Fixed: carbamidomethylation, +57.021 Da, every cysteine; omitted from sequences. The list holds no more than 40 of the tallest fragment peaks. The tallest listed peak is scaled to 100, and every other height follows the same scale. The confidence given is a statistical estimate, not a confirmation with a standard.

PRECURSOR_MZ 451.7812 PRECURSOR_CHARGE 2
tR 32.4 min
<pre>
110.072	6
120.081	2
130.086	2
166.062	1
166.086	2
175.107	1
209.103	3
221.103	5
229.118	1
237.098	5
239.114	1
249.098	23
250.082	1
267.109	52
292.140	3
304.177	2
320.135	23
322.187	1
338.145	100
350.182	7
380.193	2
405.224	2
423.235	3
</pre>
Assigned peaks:
mz,ion
130.086,y1-NH3
175.107,a2
Assignment: TTLDVLLK (confidence 50%)
Measured neutral mass: 901.548 Da

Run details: The biological source of the sample is Saccharomyces cerevisiae. Sample details: material: affinity-purified protein complexes from cell lysate; medium: YPD rich medium; time: grown to OD600 1.0; extract: anti-FLAG or IgG bead affinity purification, on-bead trypsin digest. Protein cleavage by trypsin. The measurements used Q Exactive HF as the mass spectrometer and HCD for fragmentation.